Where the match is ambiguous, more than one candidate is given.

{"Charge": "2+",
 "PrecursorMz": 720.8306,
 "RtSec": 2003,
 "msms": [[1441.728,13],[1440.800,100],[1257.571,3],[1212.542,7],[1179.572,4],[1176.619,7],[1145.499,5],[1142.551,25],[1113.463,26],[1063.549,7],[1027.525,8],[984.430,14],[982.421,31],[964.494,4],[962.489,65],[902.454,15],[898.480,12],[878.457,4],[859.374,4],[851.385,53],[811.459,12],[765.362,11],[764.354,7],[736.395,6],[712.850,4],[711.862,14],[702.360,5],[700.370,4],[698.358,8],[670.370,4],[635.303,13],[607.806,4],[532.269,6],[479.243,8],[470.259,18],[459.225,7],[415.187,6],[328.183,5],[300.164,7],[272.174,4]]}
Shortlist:
- LDVMMSEMSELR	very likely, 90%
Mods: none
Chemical formula: C58H101N15O21S3
Precursor mass error: +0.5 ppm
Bonds covered: 6 of 11
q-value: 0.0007
Protein: FHA domain-containing protein (PDIGIT_LOCUS9024, A0A9W4UJB9)
Precursor neutral mass: 1439.647 Da
Marked peaks: 635.303 y(5), 764.354 y(6), 851.385 y(7), 982.421 y(8), 1113.463 y(9), 1212.542 y(10), 328.183 b(3), 459.225 b(4)

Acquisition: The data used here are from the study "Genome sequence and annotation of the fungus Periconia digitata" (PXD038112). The sample was prepared from Periconia digitata. Sample details: strain: Y3 (CNCM I-4278); material: mycelium. Proteolysis was carried out with trypsin. Spectra were acquired on timsTOF Pro.